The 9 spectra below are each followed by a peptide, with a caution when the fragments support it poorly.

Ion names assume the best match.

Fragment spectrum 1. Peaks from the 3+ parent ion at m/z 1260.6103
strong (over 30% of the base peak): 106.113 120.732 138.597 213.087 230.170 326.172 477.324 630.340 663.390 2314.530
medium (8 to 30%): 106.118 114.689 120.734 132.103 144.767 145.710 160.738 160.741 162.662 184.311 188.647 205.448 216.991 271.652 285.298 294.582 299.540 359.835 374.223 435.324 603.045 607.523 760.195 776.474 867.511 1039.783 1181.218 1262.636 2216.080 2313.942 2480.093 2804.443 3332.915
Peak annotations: 477.324 [y2], 663.390 [y4], 776.474 [y5], 374.223 [b2], 630.340 [b6], 230.170 [tag ion]
Peptide call: (+229.16)-SGAGGAAGSSAADAGDDDVPDLVENFEEVAIADTK(+229.16) (confidence 60%)

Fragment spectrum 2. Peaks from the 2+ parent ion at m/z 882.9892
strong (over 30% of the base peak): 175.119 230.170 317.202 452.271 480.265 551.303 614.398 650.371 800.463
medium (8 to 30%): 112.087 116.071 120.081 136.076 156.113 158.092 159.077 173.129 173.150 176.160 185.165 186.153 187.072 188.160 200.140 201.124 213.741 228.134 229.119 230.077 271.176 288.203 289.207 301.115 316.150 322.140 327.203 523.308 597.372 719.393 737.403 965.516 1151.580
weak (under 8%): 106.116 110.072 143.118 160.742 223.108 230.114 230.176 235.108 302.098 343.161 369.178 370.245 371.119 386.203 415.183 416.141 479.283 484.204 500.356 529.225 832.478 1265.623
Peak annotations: 175.119 [y1], 288.203 [y2], 500.356 [y4], 614.398 [y5], 800.463 [y7], 317.202 [b1], 480.265 [b2], 551.303 [b3], 650.371 [b4], 737.403 [b5], 965.516 [b7], 1151.580 [b9], 1265.623 [b10], 158.092 [y1-NH3], 271.176 [y2-NH3], 370.245 [y3-NH3], 597.372 [y5-NH3], 719.393 [b5-H2O], 832.478 [b6-H2O], 289.207 [a1], 452.271 [a2], 523.308 [a3], 159.077 [internal-DA-CO], 173.129 [internal-SL-CO], 187.072 [internal-DA], 200.140 [internal-NL-CO], 201.124 [internal-SL], 228.134 [internal-NL], 229.119 [internal-LD], 230.077 [internal-DN], 235.108 [internal-YA], 301.115 [internal-ADN], 302.098 [internal-DAD], 316.150 [internal-SLD], 327.203 [internal-NLV], 343.161 [internal-DNL], 415.183 [internal-LDAD], 416.141 [internal-DADN], 112.087 [imm R-NH3], 136.076 [imm Y], 230.170 [tag ion]
Peptide call: (+229.16)-SYAVSLDADNLVLR (confidence 99%)

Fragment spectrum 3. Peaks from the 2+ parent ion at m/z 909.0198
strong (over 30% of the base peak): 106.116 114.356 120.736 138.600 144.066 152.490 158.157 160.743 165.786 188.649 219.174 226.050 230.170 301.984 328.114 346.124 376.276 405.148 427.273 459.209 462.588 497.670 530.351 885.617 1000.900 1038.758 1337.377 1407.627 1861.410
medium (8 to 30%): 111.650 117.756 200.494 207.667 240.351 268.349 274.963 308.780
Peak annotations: 376.276 [y1], 144.066 [b1], 346.124 [b3], 459.209 [b4], 328.114 [b3-H2O], 230.170 [tag ion]
Peptide call: (+42.01)-TSDIAMQLIAILEK(+229.16) (confidence 90%)

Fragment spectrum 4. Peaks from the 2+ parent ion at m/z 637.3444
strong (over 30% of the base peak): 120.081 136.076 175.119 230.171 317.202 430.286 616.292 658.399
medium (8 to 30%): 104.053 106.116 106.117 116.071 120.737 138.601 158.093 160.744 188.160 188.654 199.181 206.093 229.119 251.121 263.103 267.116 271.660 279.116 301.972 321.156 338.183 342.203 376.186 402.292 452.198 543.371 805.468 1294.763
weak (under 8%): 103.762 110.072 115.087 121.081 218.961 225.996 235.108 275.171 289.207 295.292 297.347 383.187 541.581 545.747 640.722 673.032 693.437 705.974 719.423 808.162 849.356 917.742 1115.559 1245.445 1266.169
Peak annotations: 175.119 [y1], 338.183 [y2], 616.292 [y4], 317.202 [b1], 430.286 [b2], 543.371 [b3], 658.399 [b4], 805.468 [b5], 158.093 [y1-NH3], 321.156 [y2-NH3], 452.198 [y3-NH3], 289.207 [a1], 402.292 [a2], 229.119 [internal-LD], 235.108 [internal-DF-CO], 251.121 [internal-FM-CO], 263.103 [internal-DF], 279.116 [internal-FM], 342.203 [internal-LLD], 376.186 [internal-LDF], 104.053 [imm M], 120.081 [imm F], 136.076 [imm Y], 230.171 [tag ion]
Peptide call: (+229.16)-SLLDFMYR (confidence 99%)

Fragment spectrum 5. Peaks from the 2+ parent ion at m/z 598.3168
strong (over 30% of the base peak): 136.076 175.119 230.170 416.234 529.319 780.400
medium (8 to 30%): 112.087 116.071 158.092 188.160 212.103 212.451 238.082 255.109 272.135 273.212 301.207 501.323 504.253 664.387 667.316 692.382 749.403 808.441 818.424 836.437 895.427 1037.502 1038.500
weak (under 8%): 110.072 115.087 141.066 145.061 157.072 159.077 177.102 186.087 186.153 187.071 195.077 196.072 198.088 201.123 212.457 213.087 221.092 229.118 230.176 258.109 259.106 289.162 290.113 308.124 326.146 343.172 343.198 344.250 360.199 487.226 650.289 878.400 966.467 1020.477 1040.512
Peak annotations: 175.119 [y1], 289.162 [y2], 360.199 [y3], 504.253 [y5], 667.316 [y6], 780.400 [y7], 895.427 [y8], 301.207 [b1], 416.234 [b2], 529.319 [b3], 692.382 [b4], 749.403 [b5], 836.437 [b6], 158.092 [y1-NH3], 272.135 [y2-NH3], 343.172 [y3-NH3], 487.226 [y5-NH3], 650.289 [y6-NH3], 878.400 [y8-NH3], 818.424 [b6-H2O], 273.212 [a1], 501.323 [a3], 664.387 [a4], 808.441 [a6], 141.066 [internal-SA-H2O], 145.061 [internal-GS], 159.077 [internal-SA], 186.087 [internal-AN], 201.123 [internal-DL-CO], 221.092 [internal-YG], 229.118 [internal-DL], 290.113 [internal-YGS-H2O], 308.124 [internal-YGS], 112.087 [imm R-NH3], 136.076 [imm Y], 230.170 [tag ion]
Peptide call: (+229.16)-ADLYGSANR (confidence 99%)

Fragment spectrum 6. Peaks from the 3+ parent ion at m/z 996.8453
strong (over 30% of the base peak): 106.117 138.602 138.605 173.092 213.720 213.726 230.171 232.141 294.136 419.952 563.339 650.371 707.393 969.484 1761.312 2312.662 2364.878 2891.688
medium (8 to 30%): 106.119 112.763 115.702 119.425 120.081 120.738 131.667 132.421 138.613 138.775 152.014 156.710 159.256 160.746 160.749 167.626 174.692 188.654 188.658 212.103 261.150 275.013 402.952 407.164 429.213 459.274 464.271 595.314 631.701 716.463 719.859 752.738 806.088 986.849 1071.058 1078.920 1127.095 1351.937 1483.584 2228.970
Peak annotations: 232.141 [y2], 464.271 [b2], 563.339 [b3], 650.371 [b4], 707.393 [b5], 969.484 [b7], 120.081 [imm F], 230.171 [tag ion]
Peptide call: (+229.16)-SFVSGFDGSAGTAVITTETALLWTDGR (confidence 60%)

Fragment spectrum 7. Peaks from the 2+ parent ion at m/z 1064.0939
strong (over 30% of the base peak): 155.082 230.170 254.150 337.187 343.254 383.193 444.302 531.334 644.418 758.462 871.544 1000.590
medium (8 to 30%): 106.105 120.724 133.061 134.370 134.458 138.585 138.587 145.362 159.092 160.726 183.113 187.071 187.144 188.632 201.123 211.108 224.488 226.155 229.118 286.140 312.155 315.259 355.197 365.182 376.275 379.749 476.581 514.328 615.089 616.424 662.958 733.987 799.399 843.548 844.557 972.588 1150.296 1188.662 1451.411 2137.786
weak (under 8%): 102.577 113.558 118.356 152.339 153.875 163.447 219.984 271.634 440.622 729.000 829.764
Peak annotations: 133.061 [y1], 343.254 [b1], 444.302 [b2], 531.334 [b3], 644.418 [b4], 758.462 [b5], 871.544 [b6], 1000.590 [b7], 187.071 [y2-NH3], 315.259 [a1], 616.424 [a4], 843.548 [a6], 972.588 [a7], 254.150 [internal-PGV], 286.140 [internal-GVE], 383.193 [internal-EPGV], 230.170 [tag ion]
Peptide call: (+229.16)-ITSINIEPGVEVEVTIAN (confidence 90%)

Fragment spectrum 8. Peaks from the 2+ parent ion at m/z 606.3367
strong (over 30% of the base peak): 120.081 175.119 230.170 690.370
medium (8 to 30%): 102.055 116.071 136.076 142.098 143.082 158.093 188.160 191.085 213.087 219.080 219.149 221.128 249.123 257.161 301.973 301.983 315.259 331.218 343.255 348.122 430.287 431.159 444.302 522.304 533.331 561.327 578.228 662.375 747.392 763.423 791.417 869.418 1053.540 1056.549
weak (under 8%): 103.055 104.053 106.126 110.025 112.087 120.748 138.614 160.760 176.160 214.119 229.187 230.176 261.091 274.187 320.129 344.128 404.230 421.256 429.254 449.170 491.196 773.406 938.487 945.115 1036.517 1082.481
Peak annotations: 175.119 [y1], 274.187 [y2], 421.256 [y3], 522.304 [y4], 869.418 [y7], 343.255 [b1], 430.287 [b2], 561.327 [b3], 690.370 [b4], 791.417 [b5], 938.487 [b6], 158.093 [y1-NH3], 257.161 [y2-NH3], 404.230 [y3-NH3], 773.406 [b5-H2O], 315.259 [a1], 533.331 [a3], 662.375 [a4], 763.423 [a5], 191.085 [internal-SM-CO], 219.080 [internal-SM], 221.128 [internal-TF-CO], 249.123 [internal-TF], 261.091 [internal-ME], 348.122 [internal-SME], 449.170 [internal-SMET], 102.055 [imm E], 104.053 [imm M], 112.087 [imm R-NH3], 120.081 [imm F], 230.170 [tag ion]
Peptide call: (+229.16)-ISMETFVR (confidence 99%)

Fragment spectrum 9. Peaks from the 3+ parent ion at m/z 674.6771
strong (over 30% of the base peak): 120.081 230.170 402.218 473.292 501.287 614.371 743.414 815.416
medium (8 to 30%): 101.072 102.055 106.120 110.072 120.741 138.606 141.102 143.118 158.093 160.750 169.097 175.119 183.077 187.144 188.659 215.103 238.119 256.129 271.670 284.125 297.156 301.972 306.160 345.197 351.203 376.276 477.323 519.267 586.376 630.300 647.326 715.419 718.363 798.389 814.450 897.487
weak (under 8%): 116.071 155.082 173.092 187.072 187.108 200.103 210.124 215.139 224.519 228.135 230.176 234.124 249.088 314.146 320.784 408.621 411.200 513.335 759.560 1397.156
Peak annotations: 175.119 [y1], 345.197 [b1], 402.218 [b2], 501.287 [b3], 614.371 [b4], 743.414 [b5], 814.450 [b6], 158.093 [y1-NH3], 519.267 [y4-CH4SO], 647.326 [y5-CH4SO], 718.363 [y6-CH4SO], 815.416 [y7-CH4SO], 897.487 [b7-H2O], 473.292 [a3], 586.376 [a4], 715.419 [a5], 141.102 [internal-PA-CO], 155.082 [internal-AT-H2O], 169.097 [internal-PA], 173.092 [internal-AT], 187.144 [internal-TL-CO], 200.103 [internal-AQ], 215.139 [internal-TL], 284.125 [internal-DPA], 297.156 [internal-PAQ], 314.146 [internal-AQN], 411.200 [internal-PAQN], 101.072 [imm Q], 102.055 [imm E], 120.081 [imm F], 230.170 [tag ion]
Peptide call: (+229.16)-DGVIEATLDPAQNFM(+15.99)R (confidence 90%)

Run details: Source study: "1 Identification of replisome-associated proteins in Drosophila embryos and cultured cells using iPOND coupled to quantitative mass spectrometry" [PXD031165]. Taxonomy: Drosophila melanogaster. Sample conditions: material: whole embryos; time: 3-5 h after egg laying (post-MZT); extract: iPOND streptavidin pull-down of EdU-labelled nascent chromatin; multiplexed conditions: EdU pulse and thymidine chase replicates. The proteins had been digested by trypsin. Precursors were fragmented using HCD.